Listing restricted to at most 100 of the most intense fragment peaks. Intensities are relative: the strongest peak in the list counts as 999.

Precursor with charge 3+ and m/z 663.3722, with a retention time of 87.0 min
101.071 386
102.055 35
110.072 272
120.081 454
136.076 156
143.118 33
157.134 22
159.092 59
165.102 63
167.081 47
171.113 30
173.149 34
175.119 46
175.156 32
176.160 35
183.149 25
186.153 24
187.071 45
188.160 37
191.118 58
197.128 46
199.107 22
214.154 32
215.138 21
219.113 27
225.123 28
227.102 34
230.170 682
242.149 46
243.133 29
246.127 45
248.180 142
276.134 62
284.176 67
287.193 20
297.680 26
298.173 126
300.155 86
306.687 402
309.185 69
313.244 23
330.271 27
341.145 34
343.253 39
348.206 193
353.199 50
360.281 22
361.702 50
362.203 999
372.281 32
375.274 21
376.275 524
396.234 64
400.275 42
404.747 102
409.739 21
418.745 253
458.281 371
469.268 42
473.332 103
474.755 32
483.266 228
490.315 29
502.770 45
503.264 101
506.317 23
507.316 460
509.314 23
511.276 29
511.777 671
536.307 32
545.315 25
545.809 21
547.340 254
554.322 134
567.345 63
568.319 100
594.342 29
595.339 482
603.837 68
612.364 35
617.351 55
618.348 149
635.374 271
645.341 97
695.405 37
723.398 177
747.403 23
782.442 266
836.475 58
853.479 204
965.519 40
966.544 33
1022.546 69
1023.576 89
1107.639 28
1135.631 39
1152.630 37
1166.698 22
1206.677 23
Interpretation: [TMT6plex]-LN[Deamidated]HQLEGLAFQMK[TMT6plex]
Confidence: high, 99%
Modified residues: a TMT 6/10/11-plex tag on the N-terminus, deamidation on N2 and a TMT 6/10/11-plex tag on K13; Calculated monoisotopic mass: 1987.0967 Da; Precursor mass error: -1.0 ppm; Bonds covered: 12 of 12; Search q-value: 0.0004; Organism: Bos taurus; Precursor neutral mass: 1987.095 Da; Residues the ladder does not order: none
Peaks accounted for: 101.071 (imm. Q); 102.055 (imm. E); 110.072 (imm. H); 120.081 (imm. F); 143.118 (internal GL-CO); 171.113 (internal GL); 187.071 (internal EG); 191.118 (internal AF-CO); 214.154 (internal QL-CO); 215.138 (internal LE-CO); 219.113 (internal AF); 225.123 (internal LE-H2O); 230.170 (whole tag); 242.149 (internal QL); 243.133 (internal LE); 276.134 (internal FQ); 298.173 (b3++); 300.155 (internal LEG); 343.253 (b1+); 353.199 (b4-H2O++); 362.203 (b4++); 376.275 (y1+); 409.739 (b5-H2O++); 418.745 (b5++); 458.281 (b2+); 474.755 (b6-NH3++); 483.266 (b6++); 502.770 (b7-H2O++); 503.264 (b7-NH3++); 507.316 (y2+); 511.777 (b7++); 567.345 (a3+); 568.319 (b8++); 595.339 (b3+); 603.837 (b9++); 618.348 (y3-NH3+); 635.374 (y3+); 695.405 (a4+); 723.398 (b4+); 782.442 (y4+); 836.475 (b5+); 853.479 (y5+); 965.519 (b6+); 1022.546 (b7+); 1023.576 (y7+); 1107.639 (a8+); 1135.631 (b8+); 1152.630 (y8+); 1206.677 (b9+)

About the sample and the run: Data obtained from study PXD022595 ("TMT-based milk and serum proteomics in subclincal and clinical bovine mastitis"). Source organism: Bos taurus. The sample: material: serum. Digestion: trypsin. Data were collected on Q Exactive.